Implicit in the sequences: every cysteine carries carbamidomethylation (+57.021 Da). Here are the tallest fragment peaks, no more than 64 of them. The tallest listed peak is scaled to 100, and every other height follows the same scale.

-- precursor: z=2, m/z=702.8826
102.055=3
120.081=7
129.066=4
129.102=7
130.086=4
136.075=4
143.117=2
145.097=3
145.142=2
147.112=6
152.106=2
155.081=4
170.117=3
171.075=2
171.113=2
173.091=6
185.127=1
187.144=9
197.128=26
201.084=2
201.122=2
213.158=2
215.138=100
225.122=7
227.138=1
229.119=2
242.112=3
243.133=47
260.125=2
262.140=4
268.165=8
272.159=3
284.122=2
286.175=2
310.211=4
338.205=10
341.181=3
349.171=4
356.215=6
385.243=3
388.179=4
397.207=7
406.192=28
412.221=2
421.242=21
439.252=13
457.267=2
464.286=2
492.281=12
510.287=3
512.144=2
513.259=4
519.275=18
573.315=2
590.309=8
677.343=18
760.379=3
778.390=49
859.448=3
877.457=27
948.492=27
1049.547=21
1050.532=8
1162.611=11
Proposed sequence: EILTAVTSAIGSDK
Confidence: high, 99%
Modified residues: none; Molecular formula: C60H105N15O23; Error: -0.1 ppm; Bond coverage: 12 of 13; Measured neutral mass: 1403.751 Da
Identified fragments: 147.11 is y1+; 262.14 is y2+; 349.17 is y3+; 406.19 is y4+; 519.28 is y5+; 590.31 is y6+; 677.34 is y7+; 778.39 is y8+; 877.46 is y9+; 948.49 is y10+; 1049.55 is y11+; 1162.61 is y12+; 243.13 is b2+; 356.22 is b3+; 457.27 is b4+; 129.10 is y1-H2O+; 130.09 is y1-NH3+; 388.18 is y4-H2O+; 760.38 is y8-H2O+; 859.45 is y9-H2O+; 573.32 is y12-NH3++; 225.12 is b2-H2O+; 338.21 is b3-H2O+; 439.25 is b4-H2O+; 510.29 is b5-H2O+; 102.06 is a1+; 215.14 is a2+; 143.12 is internal AV-CO; 145.10 is internal TA-CO; 155.08 is internal TA-H2O; 171.11 is internal AV; 173.09 is internal TA; 185.13 is internal AI; 201.12 is internal VT; 242.11 is internal TSA-H2O; 260.13 is internal TSA; 268.17 is internal LTA-H2O; 272.16 is internal TAV; 286.18 is internal LTA; 385.24 is internal LTAV

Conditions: The proteins were cleaved with trypsin. What were the spectra measured on? Q Exactive. Fragment m/z values are singly charged equivalents where a charge could be assigned, and as recorded otherwise.